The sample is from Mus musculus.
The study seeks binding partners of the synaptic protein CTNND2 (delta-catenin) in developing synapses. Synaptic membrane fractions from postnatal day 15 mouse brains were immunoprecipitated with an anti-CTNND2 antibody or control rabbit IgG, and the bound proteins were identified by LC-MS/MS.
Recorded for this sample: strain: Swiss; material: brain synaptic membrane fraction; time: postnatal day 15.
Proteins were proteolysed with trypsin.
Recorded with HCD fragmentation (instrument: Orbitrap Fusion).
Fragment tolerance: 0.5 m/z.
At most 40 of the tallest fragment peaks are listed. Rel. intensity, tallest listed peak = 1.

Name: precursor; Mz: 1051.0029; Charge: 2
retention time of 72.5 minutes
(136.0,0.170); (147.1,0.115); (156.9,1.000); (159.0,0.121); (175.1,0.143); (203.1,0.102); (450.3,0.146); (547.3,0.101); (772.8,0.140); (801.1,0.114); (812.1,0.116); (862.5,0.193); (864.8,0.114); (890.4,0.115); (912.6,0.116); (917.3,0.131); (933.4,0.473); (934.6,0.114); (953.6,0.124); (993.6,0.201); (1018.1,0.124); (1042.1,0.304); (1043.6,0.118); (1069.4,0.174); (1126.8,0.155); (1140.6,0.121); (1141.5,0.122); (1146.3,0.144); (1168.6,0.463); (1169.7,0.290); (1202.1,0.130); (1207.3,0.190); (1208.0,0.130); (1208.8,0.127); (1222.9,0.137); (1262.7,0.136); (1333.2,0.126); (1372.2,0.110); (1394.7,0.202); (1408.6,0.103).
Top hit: DRASPAAAEEAVPEWASCLK
Match confidence: highly likely, 90%
Could also be: none found
Modifications: none
Precursor error: -1.6 ppm
Backbone bonds with an ion: 6 of 19
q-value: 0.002
Protein match: Synaptopodin (Synpo, Q8CC35)
Position in protein: 669-688
Species: Mus musculus
Annotation: 147.1 -> y1, 159.0 -> immonium W, 450.3 -> y4, 933.4 -> y8, 934.6 -> y8 iso1, 993.6 -> y19²⁺, 1042.1 -> parent-H2O²⁺, 1069.4 -> b11, 1140.6 -> a12, 1168.6 -> b12, 1169.7 -> b12 iso1, 1394.7 -> b14